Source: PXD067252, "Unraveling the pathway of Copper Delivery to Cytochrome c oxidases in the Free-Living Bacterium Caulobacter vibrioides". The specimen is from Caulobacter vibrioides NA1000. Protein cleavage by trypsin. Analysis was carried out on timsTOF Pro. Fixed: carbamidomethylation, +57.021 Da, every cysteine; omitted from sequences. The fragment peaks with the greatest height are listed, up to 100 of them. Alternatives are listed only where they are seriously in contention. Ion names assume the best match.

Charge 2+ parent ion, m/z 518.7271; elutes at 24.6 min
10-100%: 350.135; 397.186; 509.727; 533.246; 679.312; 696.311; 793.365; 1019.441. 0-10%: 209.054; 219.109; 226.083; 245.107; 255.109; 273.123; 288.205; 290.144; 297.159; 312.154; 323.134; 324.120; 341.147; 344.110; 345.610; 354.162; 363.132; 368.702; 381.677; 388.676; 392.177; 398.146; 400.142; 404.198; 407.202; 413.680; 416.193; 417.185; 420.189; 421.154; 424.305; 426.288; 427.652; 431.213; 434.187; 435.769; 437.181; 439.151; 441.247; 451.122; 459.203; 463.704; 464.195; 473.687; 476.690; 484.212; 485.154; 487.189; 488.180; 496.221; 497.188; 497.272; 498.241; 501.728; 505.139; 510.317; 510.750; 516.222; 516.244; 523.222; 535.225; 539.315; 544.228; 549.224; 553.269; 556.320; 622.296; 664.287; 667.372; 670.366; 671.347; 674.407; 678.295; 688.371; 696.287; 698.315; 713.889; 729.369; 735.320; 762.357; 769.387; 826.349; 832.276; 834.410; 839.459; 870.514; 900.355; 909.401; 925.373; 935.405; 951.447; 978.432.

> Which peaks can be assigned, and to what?
y2 +DR (290.144), y4 +GW (533.246), y5 +Y (696.311), y6 +P (793.365), y6(2+) (397.186), b3 +QDP (341.147), y2-NH3 (273.123), y3-NH3 (459.203), y4-NH3 (516.222), y5-H2O (678.295), y6-NH3(2+) (388.676), b2-H2O (226.083), b3-H2O (323.134), b3-NH3 (324.120), b4-NH3 (487.189), parent-H2O(2+) (509.727)

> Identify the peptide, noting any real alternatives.
QDPYGWDR
How sure: very strong, 98%
Next best: none close

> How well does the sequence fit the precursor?
m/z calculated: 518.7278. Resulting error: -1.3 ppm.

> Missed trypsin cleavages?
Count: 0.

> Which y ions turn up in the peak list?
y2, y4, y5 and y6.